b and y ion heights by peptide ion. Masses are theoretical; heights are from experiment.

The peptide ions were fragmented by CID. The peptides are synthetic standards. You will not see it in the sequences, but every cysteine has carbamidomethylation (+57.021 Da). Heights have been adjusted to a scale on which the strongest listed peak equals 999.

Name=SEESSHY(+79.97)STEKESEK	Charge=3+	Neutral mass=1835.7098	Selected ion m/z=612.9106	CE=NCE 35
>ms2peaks
217.082 220 = b2,
276.155 10 = y2,
310.666 40 = y5++,
346.124 60 = b3,
363.187 110 = y3,
375.187 10 = y6++,
425.711 20 = y7++,
433.157 20 = b4,
450.642 20 = b7++,
469.227 40 = y8++,
492.230 80 = y4,
590.742 160 = y9++,
620.325 60 = y5,
657.247 20 = b6,
659.272 210 = y10++,
673.251 40 = b11++,
702.788 310 = y11++,
737.772 250 = b12++,
746.304 909 = y12++,
749.368 30 = y6,
781.288 20 = b13++,
810.825 999 = y13++,
845.809 200 = b14++,
850.415 30 = y7,
875.346 20 = y14++,
900.277 20 = b7,
937.447 30 = y8,
987.309 10 = b8,
1088.357 20 = b9,
1180.477 20 = y9,
1217.399 70 = b10

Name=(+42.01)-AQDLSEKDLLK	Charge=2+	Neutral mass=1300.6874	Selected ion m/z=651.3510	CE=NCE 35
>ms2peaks
242.114 140 = b2,
260.197 100 = y2,
357.140 649 = b3,
373.281 310 = y3,
416.742 40 = y7++,
465.214 10 = b8++,
470.225 320 = b4,
473.284 260 = y8++,
488.308 220 = y4,
521.756 20 = b9++,
530.798 180 = y9++,
557.257 100 = b5,
578.298 20 = b10++,
594.827 270 = y10++,
616.403 290 = y5,
686.299 170 = b6,
745.445 230 = y6,
814.394 80 = b7,
832.477 999 = y7,
929.421 569 = b8,
945.562 280 = y8,
1042.505 370 = b9,
1060.589 310 = y9,
1155.589 110 = b10,
1188.647 10 = y10

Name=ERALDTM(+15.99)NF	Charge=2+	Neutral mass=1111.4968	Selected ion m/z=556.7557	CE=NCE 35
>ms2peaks
166.086 89 = y1,
280.129 410 = y2,
286.151 143 = b2,
357.188 54 = b3,
417.195 125 = b7++,
427.165 232 = y3,
470.272 624 = b4,
474.216 999 = b8++,
492.234 196 = y8++,
528.212 589 = y4,
585.299 518 = b5,
643.239 339 = y5,
686.347 196 = b6,
756.323 71 = y6,
827.360 250 = y7,
833.382 785 = b7,
947.425 339 = b8,
983.461 18 = y8

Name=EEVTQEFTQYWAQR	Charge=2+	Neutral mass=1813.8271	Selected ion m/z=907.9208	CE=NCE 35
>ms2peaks
259.092 20 = b2,
303.178 100 = y2,
358.161 70 = b3,
374.215 679 = y3,
459.209 60 = b4,
476.735 30 = y7++,
560.294 979 = y4,
587.267 110 = b5,
614.791 20 = y9++,
678.820 160 = y10++,
716.310 190 = b6,
723.357 999 = y5,
729.344 190 = y11++,
778.878 180 = y12++,
843.400 220 = y13++,
851.416 599 = y6,
863.378 250 = b7,
952.464 689 = y7,
964.426 130 = b8,
1092.484 370 = b9,
1099.532 759 = y8,
1228.575 689 = y9,
1255.548 430 = b10,
1356.633 260 = y10,
1441.627 519 = b11,
1457.681 210 = y11,
1512.664 110 = b12,
1556.749 20 = y12,
1640.723 160 = b13

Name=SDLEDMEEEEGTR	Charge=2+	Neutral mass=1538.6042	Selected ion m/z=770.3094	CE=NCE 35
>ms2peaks
316.150 291 = b3,
333.188 291 = y3,
425.183 42 = y7++,
445.193 666 = b4,
462.231 291 = y4,
548.217 125 = y9++,
560.220 375 = b5,
591.273 458 = y5,
612.738 125 = y10++,
669.280 541 = y11++,
691.260 708 = b6,
720.316 708 = y6,
726.793 375 = y12++,
820.303 666 = b7,
849.358 708 = y7,
949.346 458 = b8,
980.399 416 = y8,
1078.388 999 = b9,
1095.426 874 = y9,
1207.431 708 = b10,
1224.469 208 = y10,
1264.452 42 = b11,
1365.500 166 = b12

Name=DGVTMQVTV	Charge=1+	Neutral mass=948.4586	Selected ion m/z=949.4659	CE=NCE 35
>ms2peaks
373.172 10 = b4,
446.261 70 = y4,
504.212 30 = b5,
577.301 40 = y5,
632.271 190 = b6,
678.349 60 = y6,
731.339 999 = b7,
832.387 450 = b8

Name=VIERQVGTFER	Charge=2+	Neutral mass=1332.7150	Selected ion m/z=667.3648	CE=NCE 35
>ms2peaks
213.160 40 = b2,
304.162 40 = y2,
342.202 20 = b3,
354.687 10 = y6++,
442.253 20 = b8++,
451.230 110 = y3,
496.767 999 = y8++,
498.303 260 = b4,
515.788 20 = b9++,
552.278 150 = y4,
561.289 90 = y9++,
580.309 20 = b10++,
609.299 599 = y5,
617.831 40 = y10++,
626.362 170 = b5,
708.367 300 = y6,
725.430 200 = b6,
782.452 70 = b7,
836.426 340 = y7,
883.500 110 = b8,
1030.568 150 = b9,
1159.611 609 = b10

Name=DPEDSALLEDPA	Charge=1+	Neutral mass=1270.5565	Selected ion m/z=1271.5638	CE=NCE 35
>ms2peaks
457.157 20 = b4,
544.261 10 = y5,
615.226 60 = b6,
657.345 30 = y6,
728.383 390 = y7,
841.394 519 = b8,
970.436 669 = b9,
1085.463 999 = b10,
1156.537 10 = y11,
1182.516 40 = b11

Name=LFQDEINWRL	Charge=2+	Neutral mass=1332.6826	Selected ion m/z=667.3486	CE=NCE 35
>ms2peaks
261.160 70 = b2,
288.203 140 = y2,
389.218 100 = b3,
415.730 20 = y6++,
473.243 100 = y7++,
474.282 170 = y3,
504.245 110 = b4,
537.272 300 = y8++,
588.325 519 = y4,
601.801 999 = b9++,
610.807 280 = y9++,
633.288 140 = b5,
701.409 150 = y5,
746.372 160 = b6,
830.452 100 = y6,
860.415 50 = b7,
945.479 220 = y7,
1046.494 90 = b8,
1073.537 160 = y8,
1202.595 20 = b9

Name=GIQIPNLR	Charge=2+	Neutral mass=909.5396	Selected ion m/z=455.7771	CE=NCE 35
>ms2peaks
171.113 100 = b2,
175.119 10 = y1,
250.153 60 = y4++,
299.171 440 = b3,
370.724 909 = y6++,
402.246 20 = y3,
412.255 559 = b4,
427.266 30 = y7++,
499.299 999 = y4,
509.308 10 = b5,
612.383 470 = y5,
736.435 10 = b7,
740.441 200 = y6